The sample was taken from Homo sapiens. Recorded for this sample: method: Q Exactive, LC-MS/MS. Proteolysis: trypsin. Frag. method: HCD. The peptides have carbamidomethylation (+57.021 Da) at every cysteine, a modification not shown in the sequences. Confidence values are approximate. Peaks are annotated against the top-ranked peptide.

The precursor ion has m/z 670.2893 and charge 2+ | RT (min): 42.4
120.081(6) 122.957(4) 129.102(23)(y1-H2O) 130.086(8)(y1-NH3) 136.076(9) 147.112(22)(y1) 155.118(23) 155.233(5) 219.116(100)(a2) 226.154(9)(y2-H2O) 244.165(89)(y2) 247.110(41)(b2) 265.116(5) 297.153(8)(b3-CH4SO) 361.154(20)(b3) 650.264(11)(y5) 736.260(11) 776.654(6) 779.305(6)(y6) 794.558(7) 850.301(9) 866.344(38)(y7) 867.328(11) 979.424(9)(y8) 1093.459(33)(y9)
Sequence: M(ox)VNLSECMDPK, very strong, 99%
Mods: oxidation on M1
Calculated mass: 1338.5618 Da
Precursor mass error: +1.7 ppm
Matched intensity: 81%
Backbone bonds with an ion: 7 of 10
Taxon: Homo sapiens
Order taken from the database: M1-V2, C7-D9